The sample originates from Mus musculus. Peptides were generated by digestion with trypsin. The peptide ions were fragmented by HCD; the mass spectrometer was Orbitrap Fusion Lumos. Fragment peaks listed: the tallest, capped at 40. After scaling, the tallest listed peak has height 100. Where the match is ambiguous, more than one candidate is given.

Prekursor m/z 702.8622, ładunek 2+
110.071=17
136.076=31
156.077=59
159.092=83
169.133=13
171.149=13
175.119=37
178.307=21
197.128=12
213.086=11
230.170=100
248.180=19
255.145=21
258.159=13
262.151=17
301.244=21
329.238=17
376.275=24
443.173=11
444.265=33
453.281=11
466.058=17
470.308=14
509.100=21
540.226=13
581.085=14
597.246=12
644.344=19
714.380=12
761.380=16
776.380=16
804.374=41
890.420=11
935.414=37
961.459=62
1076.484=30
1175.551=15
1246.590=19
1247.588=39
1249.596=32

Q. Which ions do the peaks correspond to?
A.
175.119 → y1
470.308 → y4
761.380 → y6
890.420 → y7
961.459 → y8
1076.484 → y9
329.238 → b1
444.265 → b2
644.344 → b4
804.374 → b5
935.414 → b6
453.281 → y4-NH3
301.244 → a1
776.380 → a5
230.170 → intact tag

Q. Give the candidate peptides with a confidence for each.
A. (tmt)-VDAEC(cam)MPVVR (0.99)